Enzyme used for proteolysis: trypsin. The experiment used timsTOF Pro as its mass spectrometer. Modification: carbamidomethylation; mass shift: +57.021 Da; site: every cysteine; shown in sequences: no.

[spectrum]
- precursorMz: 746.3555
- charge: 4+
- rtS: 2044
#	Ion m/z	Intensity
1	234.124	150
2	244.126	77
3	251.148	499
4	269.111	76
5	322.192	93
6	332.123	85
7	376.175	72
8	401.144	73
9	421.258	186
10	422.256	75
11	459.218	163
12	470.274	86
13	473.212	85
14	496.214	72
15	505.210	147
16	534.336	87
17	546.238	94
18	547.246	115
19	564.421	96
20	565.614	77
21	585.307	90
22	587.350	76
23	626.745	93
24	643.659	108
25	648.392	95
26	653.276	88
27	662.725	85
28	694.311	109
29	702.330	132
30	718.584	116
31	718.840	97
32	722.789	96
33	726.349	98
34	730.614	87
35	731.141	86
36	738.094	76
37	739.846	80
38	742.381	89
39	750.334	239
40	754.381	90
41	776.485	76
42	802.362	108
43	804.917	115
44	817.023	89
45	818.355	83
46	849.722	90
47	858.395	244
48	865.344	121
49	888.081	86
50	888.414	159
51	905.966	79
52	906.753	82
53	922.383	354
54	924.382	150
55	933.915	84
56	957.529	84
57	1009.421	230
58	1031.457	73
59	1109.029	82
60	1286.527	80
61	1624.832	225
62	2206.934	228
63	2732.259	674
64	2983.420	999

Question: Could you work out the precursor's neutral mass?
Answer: Neutral mass = 4 × (m/z − 1.00728) = 2981.393 Da.

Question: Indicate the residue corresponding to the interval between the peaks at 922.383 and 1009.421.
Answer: The step is 87.038; serine (S) has residue mass 87.032 and matches it.

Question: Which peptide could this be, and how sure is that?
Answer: LHAVINKPGQFEGFSANYSGDGFSHM[+15.9949]R [very strong, 99%]

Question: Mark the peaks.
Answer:
  459.22 y3
  546.24 y4
  750.33 y6
  922.38 y8
  1009.42 y9
  505.21 y9++
  1286.53 y11
  722.79 y13++
  2206.93 y20
  817.02 y22+++
  2732.26 y25
  251.15 b2
  322.19 b3
  421.26 b4
  534.34 b5
  648.39 b6
  776.49 b7
  905.97 b17++
  473.21 y9-CH4SO++
  496.21 y9-H2O++
  804.92 b15-NH3++

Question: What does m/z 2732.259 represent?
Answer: The ion at m/z 2732.259 is y25, corresponding to the last 25 residues (AVINKPGQFEGFSANYSGDGFSHMR), charge 1+.